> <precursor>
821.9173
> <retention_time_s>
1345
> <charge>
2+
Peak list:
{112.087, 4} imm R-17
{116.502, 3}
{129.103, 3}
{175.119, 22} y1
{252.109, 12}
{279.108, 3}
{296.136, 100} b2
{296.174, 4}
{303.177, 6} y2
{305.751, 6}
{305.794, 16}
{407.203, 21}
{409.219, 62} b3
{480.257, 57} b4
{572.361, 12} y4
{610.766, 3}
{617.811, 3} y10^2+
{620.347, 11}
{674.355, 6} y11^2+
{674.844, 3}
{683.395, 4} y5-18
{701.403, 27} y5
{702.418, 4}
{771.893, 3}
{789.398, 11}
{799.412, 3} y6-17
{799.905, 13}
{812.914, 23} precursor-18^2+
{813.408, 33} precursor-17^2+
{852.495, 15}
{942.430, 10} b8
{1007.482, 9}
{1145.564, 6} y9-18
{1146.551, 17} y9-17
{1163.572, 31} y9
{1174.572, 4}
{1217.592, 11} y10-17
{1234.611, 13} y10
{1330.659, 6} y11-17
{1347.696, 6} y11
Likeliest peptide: [Carbamidomethyl]-THLAPYSDELRQR (confidence 0.55); TH[Carbamidomethyl]LAPYSDELRQR (confidence 0.20)
The fragments leave the site open.

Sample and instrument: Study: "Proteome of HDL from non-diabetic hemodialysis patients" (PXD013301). Source species: Homo sapiens. The study characterises the protein composition of HDL particles isolated from plasma of non-diabetic hemodialysis patients and compares it with HDL from healthy potential kidney donors. Label-free quantification identifies HDL proteins that are more or less abundant in hemodialysis patients. Experimental condition: material: HDL from plasma; clinical group: hemodialysis, non-diabetic. Protease for the digest: trypsin. The mass spectrometer used for acquisition was Q Exactive.